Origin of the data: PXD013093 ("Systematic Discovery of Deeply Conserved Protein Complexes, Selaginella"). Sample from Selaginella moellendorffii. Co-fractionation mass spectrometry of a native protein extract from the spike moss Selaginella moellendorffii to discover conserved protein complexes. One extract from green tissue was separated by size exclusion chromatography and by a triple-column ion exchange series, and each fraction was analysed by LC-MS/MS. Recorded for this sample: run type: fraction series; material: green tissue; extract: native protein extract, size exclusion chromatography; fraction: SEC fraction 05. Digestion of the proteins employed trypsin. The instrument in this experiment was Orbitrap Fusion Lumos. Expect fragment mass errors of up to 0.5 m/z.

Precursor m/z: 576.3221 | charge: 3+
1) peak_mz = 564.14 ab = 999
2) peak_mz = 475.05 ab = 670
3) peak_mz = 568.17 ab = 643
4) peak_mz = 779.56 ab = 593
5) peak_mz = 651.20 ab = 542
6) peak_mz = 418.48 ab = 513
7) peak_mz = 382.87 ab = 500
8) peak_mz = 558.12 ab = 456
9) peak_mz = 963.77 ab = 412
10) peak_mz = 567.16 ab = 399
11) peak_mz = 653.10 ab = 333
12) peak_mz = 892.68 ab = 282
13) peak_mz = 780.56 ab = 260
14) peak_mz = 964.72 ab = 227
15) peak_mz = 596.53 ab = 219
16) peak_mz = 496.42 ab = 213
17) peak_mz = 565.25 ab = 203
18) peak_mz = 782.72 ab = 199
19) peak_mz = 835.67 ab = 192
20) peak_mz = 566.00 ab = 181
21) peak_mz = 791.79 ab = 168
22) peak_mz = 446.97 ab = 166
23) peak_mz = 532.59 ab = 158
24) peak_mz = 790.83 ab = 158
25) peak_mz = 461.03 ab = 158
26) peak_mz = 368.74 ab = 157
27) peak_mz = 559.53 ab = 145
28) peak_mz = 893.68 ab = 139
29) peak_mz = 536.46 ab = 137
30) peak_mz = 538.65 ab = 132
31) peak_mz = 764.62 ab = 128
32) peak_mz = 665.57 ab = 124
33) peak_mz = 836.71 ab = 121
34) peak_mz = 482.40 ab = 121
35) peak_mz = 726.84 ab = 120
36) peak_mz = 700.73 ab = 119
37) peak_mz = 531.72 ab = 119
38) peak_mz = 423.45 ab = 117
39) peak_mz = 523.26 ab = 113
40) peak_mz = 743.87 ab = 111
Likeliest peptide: KSHGQILAINEIFEK
Est. probability: 99%
Modifications: none | Formula: C78H127N21O23 | Calculated mass: 1725.9414 Da | Precursor mass error: +1.8 ppm | Intensity explained: 50% | Bond coverage: 7 of 14 | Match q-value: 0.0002 | Protein's organism: Selaginella moellendorffii | Order taken from the database: K1-L7, E14-K15
Labelled peaks: 475.05 [b9^2], 779.56 [y6], 418.48 [b8^2], 382.87 [b7^2], 963.77 [y8], 653.10 [b12^2], 892.68 [y7], 780.56 [y6 isotope], 964.72 [y8 isotope], 596.53 [b11^2], 835.67 [b8], 446.97 [y7^2], 893.68 [y7 isotope], 536.46 [y4], 764.62 [b7], 665.57 [y5], 836.71 [b8 isotope], 482.40 [y8^2], 726.84 [b13^2], 423.45 [y3]